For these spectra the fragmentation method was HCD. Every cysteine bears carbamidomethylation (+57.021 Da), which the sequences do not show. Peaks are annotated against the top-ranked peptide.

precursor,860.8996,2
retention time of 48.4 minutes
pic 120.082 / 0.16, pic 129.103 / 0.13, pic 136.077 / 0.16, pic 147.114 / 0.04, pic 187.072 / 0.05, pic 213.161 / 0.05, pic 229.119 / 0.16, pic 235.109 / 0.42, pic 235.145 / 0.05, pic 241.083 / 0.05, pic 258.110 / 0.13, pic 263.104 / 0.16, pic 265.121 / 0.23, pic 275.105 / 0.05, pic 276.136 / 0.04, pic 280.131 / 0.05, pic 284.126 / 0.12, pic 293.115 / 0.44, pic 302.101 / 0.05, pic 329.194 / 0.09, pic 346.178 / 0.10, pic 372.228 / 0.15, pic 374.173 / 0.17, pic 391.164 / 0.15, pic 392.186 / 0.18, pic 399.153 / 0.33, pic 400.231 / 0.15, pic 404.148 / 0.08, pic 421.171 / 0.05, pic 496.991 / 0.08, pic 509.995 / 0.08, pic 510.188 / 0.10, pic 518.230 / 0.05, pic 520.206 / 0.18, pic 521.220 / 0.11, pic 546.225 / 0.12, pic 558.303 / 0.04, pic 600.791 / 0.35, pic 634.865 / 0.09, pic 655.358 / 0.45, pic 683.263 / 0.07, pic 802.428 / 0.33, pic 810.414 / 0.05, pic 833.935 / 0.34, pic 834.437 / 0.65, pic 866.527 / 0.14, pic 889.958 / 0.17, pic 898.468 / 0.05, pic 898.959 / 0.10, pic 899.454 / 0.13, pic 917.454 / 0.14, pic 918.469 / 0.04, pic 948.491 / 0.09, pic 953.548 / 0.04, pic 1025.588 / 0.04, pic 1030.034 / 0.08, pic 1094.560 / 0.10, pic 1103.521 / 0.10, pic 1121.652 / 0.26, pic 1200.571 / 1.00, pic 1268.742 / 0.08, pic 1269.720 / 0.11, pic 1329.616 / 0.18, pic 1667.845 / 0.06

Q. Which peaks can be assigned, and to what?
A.
| m/z | ion |
|---|---|
| 400.231 | y3 |
| 558.303 | y5 |
| 655.358 | y6 |
| 802.428 | y7 |
| 917.454 | y8 |
| 1103.521 | y10 |
| 1200.571 | y11 |
| 600.791 | y11++ |
| 1329.616 | y12 |
| 293.115 | b2 |
| 392.186 | b3 |
| 275.105 | b2-H2O |
| 374.173 | b3-H2O |
| 265.121 | a2 |
| 187.072 | internal GE |
| 229.119 | internal VE |
| 235.109 | internal DF-CO |
| 263.104 | internal DF |
| 284.126 | internal EPG |
| 302.101 | internal GED |
| 399.153 | internal PGED |
| 546.225 | internal PGEDF |
| 120.082 | imm F |
| 136.077 | imm Y |

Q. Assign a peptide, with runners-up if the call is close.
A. EYVEPGEDFPASPQR
Assignment confidence: 0.99
Also possible: none in contention

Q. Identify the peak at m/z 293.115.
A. mz=293.115; ion=b2; description=the first 2 residues (EY), charge 1+

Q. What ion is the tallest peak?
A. m/z 1200.571 corresponds to y11, i.e. the last 11 residues (PGEDFPASPQR), charge 1+.